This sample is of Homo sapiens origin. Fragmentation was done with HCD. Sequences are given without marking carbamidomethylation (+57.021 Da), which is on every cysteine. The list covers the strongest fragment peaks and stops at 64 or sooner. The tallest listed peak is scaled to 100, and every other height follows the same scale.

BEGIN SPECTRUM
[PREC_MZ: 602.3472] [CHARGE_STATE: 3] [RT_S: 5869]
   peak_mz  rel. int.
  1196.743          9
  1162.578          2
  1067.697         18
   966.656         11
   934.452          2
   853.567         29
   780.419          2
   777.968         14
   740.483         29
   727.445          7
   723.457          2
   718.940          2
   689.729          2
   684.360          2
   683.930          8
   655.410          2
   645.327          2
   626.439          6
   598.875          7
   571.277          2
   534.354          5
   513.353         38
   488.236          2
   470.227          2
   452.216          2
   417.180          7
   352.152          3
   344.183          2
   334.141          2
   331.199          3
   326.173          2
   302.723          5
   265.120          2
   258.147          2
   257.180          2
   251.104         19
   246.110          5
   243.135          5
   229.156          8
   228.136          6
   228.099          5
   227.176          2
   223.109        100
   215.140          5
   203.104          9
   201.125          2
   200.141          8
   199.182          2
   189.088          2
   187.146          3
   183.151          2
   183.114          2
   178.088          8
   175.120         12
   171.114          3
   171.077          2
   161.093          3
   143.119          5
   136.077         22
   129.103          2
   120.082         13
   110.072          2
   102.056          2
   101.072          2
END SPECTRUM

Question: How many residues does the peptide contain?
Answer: 16 amino acid residues.

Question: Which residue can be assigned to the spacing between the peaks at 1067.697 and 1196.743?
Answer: A residue mass of 129.043, that of glutamate (E), matches the observed gap of 129.046.

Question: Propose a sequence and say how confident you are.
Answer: SYTSGLETLLNIPIKR (0.99)

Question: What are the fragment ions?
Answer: {"175.120": "y1", "513.353": "y4", "257.180": "y4++", "626.439": "y5", "740.483": "y6", "853.567": "y7", "966.656": "y8", "1067.697": "y9", "534.354": "y9++", "1196.743": "y10", "598.875": "y10++", "683.930": "y12++", "727.445": "y13++", "777.968": "y14++", "251.104": "b2", "352.152": "b3", "200.141": "y3-NH3++", "723.457": "y6-NH3", "334.141": "b3-H2O", "934.452": "b9-H2O", "1162.578": "b11-NH3", "223.109": "a2", "143.119": "internal GL-CO", "161.093": "internal TS-CO", "171.077": "internal TS-H2O", "171.114": "internal GL", "187.146": "internal TL-CO", "189.088": "internal TS", "199.182": "internal LL-CO", "215.140": "internal TL", "227.176": "internal LL", "228.099": "internal TSG-H2O", "228.136": "internal LN", "243.135": "internal LE", "246.110": "internal TSG", "258.147": "internal SGL", "265.120": "internal YT", "326.173": "internal LET-H2O", "344.183": "internal LET", "102.056": "immonium E", "136.077": "immonium Y"}

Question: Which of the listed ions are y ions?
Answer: y1, y4, y5, y6, y7, y8, y9, y10, y12, y13 and y14.

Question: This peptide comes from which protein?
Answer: Desmoplakin (DSP, P15924), residues 967 to 982.

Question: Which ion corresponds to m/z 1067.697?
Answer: The peak at m/z 1067.697 belongs to y9, i.e. the last 9 residues (TLLNIPIKR), charge 1+.

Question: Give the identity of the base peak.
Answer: m/z 223.109 is due to a2, that is, the first 2 residues (SY), charge 1+, minus CO.